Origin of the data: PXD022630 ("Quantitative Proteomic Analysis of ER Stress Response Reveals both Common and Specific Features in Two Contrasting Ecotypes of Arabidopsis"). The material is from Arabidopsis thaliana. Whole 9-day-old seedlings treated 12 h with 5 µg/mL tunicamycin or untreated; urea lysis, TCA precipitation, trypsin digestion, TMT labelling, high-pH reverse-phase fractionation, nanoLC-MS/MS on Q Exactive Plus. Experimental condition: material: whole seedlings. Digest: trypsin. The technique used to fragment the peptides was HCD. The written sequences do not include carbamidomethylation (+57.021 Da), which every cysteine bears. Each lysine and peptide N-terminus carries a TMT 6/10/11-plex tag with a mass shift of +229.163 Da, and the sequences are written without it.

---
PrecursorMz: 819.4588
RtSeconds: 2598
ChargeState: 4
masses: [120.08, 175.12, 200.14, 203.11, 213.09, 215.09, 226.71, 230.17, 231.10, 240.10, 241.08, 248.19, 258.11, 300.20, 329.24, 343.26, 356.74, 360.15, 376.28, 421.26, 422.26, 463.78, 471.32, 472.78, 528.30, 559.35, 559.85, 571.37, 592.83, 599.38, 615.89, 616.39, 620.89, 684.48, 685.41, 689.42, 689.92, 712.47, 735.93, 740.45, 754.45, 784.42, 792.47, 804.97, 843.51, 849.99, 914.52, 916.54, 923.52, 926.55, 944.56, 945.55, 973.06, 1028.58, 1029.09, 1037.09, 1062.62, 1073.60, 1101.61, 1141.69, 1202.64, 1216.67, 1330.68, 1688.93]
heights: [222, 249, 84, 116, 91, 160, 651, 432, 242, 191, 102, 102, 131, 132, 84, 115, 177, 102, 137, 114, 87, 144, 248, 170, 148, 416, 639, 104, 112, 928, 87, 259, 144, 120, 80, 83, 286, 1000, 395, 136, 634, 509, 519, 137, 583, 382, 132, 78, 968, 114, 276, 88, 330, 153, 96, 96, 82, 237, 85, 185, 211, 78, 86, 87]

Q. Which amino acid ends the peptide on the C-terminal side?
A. Arginine (R)

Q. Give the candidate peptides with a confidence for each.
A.
1. LQQLMTEEQVFDLTEVKPHEFVR, probability 0.99

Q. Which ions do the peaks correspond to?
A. 120.08: Imm-F, 175.12: y1, 203.11: int. TE-CO, 213.09: int. TE-H2O, 230.17: intact tag, 231.10: int. TE, 240.10: int. EQ-H2O, 258.11: int. EQ, 343.26: b1, 360.15: int. TEE, 421.26: y3, 471.32: b2, 599.38: b3, 620.89: y8²⁺, 684.48: a4, 685.41: y9²⁺, 712.47: b4, 735.93: y10²⁺, 784.42: y6, 792.47: y11²⁺, 843.51: b5, 849.99: y12²⁺, 914.52: y13-H2O²⁺, 923.52: y13²⁺, 926.55: b6-H2O, 944.56: b6, 945.55: b6 M+1, 973.06: y14²⁺, 1028.58: y15-NH3²⁺, 1029.09: y15-NH3²⁺ M+1, 1037.09: y15²⁺, 1073.60: b7, 1101.61: y16²⁺, 1141.69: y7, 1202.64: b8, 1216.67: y18²⁺

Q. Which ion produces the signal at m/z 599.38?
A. Assignment for m/z 599.38: b3, i.e. the first 3 residues (LQQ), charge 1+.